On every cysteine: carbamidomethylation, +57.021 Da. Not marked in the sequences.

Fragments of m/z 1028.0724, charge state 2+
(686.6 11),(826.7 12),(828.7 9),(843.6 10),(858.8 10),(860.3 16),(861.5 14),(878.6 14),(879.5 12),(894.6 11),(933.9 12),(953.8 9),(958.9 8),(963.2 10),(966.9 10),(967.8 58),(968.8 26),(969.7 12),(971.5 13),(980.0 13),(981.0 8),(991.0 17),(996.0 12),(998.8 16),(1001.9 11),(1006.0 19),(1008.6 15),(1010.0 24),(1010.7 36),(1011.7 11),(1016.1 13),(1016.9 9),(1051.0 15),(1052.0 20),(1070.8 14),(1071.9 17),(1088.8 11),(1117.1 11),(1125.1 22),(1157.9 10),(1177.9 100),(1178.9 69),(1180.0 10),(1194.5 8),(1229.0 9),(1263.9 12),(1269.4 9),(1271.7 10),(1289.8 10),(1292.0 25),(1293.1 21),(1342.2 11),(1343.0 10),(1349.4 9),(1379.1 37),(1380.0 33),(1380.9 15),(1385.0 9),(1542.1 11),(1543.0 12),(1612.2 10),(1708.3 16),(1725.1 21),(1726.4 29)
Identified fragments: 686.6: y6, 967.8: y9, 1177.9: y11, 1292.0: y12, 1379.1: y13, 1542.1: y14, 878.6: b8, 1088.8: b10, 1612.2: b15, 1725.1: b16, 1070.8: b10-H2O, 968.8: y9 13C, 1178.9: y11 13C, 1293.1: y12 13C, 1380.0: y13 13C, 1543.0: y14 13C
Sequence: LTIDAYSNPIPAILEIPSK 99%
Modified residues: none
Calculated monoisotopic mass: 2054.1300 Da
Error: +0.1 ppm
Matched intensity: 43%
Cleavages seen: 8 of 18
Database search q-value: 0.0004
Observed mass: 2054.130 Da

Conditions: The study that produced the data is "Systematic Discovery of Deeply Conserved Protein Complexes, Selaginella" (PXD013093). Biological source: Selaginella moellendorffii. Experimental condition: run type: fraction series; material: green tissue; extract: native protein extract, size exclusion chromatography; fraction: SEC fraction 30. The peptides result from digestion with trypsin. Instrument: Orbitrap Fusion Lumos. Expect fragment mass errors of up to 0.5 m/z.